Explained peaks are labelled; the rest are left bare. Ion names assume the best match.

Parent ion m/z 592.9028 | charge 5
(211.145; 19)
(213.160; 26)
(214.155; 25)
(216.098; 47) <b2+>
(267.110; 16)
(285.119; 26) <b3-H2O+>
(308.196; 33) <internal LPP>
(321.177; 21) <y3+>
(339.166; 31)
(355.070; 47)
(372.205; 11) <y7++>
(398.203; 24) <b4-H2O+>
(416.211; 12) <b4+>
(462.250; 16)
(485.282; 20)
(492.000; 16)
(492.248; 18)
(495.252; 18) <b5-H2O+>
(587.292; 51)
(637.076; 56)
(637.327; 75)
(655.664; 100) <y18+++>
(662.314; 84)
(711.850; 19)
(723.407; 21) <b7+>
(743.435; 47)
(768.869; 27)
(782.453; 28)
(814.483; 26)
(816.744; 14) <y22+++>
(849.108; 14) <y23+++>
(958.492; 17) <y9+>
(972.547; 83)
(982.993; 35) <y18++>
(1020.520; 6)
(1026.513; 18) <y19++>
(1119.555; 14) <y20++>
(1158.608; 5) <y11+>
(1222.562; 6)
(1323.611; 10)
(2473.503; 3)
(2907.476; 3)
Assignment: NTSLPPLWSPEAERSHSLSQHTAISSK - probable, 90%
Chemical formula: C128H202N38O43; Monoisotopic mass: 2959.4788 Da; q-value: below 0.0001; Observed mass: 2959.478 Da; Residues the ladder does not order: N1-T2, S3-L4, P6-L7, P10-H16, S17-L18, S19-Q20, H21-I24, S25-K27

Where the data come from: The sample was sourced from Mus musculus. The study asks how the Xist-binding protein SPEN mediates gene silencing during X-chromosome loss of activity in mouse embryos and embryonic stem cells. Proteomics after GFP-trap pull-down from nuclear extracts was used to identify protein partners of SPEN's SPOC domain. Experimental condition: material: nuclear extract; extract: GFP-trap immunoprecipitate. The proteins had been digested by trypsin. The peptide ions were fragmented by HCD; the mass spectrometer was Q Exactive HF-X.